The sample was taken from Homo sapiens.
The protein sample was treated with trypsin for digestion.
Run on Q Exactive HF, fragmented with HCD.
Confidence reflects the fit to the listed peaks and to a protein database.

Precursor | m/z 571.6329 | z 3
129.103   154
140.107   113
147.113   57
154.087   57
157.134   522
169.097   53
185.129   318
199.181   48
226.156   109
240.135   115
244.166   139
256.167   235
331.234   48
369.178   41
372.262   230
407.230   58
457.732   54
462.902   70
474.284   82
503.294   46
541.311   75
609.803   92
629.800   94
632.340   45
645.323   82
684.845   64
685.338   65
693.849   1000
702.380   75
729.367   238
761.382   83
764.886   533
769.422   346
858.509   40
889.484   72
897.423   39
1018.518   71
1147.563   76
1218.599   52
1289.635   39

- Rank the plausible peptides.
  * ALAAPAAEEKEEAREK	near certain, 99%

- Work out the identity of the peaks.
  y12++ = 693.85, y14++ = 764.89, a2 = 157.13, b2 = 185.13, y13++ = 729.37, b3 = 256.17, y1-H2O = 129.10, internal AAP = 240.14, y10++ = 609.80, y6 = 761.38, y11++ = 645.32, y9 = 1147.56, y7 = 889.48, y8 = 1018.52, y12-NH3++ = 685.34, y12-H2O++ = 684.85, y1 = 147.11, internal AP = 169.10, y10 = 1218.60, y4 = 503.29, y5 = 632.34, internal PAAE = 369.18, y11 = 1289.64

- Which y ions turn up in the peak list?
  y1, y4, y5, y6, y7, y8, y9, y10, y11, y12, y13 and y14.

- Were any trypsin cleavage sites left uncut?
  After K10 and R14; 2 in total.

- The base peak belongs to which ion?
  m/z 693.849 is identified as y12++, representing the last 12 residues (PAAEEKEEAREK), charge 2+.